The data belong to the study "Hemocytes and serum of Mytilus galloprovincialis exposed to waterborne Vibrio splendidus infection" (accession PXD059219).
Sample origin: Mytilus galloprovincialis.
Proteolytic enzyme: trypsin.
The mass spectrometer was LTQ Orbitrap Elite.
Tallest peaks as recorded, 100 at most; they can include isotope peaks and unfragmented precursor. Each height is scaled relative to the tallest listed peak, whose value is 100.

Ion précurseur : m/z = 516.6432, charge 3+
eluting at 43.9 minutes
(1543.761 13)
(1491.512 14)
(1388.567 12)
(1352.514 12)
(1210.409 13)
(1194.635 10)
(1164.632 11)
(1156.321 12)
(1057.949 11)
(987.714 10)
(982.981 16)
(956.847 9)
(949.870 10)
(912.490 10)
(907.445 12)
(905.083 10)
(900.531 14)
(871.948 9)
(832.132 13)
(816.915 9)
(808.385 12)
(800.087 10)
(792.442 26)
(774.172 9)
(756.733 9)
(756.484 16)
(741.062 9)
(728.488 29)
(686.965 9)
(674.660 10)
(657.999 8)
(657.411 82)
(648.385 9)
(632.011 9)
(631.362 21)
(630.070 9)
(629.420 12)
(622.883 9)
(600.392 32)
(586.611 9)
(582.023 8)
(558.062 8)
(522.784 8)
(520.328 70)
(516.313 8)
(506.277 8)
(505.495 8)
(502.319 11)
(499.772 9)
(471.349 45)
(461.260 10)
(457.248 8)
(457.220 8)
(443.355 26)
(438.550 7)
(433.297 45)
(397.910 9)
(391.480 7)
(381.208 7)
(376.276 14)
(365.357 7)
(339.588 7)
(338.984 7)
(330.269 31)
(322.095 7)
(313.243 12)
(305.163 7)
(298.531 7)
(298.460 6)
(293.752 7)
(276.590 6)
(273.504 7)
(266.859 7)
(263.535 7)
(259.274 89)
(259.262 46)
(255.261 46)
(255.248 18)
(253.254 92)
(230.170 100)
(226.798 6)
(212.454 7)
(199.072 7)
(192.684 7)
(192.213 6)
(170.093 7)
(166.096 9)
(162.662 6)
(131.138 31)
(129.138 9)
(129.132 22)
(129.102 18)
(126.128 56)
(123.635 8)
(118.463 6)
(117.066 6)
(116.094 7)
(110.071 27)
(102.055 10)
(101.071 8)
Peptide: K(tmt)IEGVGSQSGK(tmt) (very high, 98%)
Matched intensity: 43%
Backbone bonds with an ion: 8 of 10
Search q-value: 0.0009
Observed mass: 1546.908 Da
Ions assigned:
| m/z | ion |
|---|---|
| 376.276 | y1 |
| 433.297 | y2 |
| 520.328 | y3 |
| 648.385 | y4 |
| 792.442 | y6 |
| 471.349 | b2 |
| 600.392 | b3 |
| 657.411 | b4 |
| 756.484 | b5 |
| 900.531 | b7 |
| 502.319 | y3-H2O |
| 631.362 | y4-NH3 |
| 330.269 | a1 |
| 443.355 | a2 |
| 629.420 | a4 |
| 728.488 | a5 |
| 101.071 | Q immonium |
| 102.055 | E immonium |
| 230.170 | whole tag |
| 126.128 | reporter |
| 129.132 | reporter |
| 129.138 | reporter |
| 131.138 | reporter |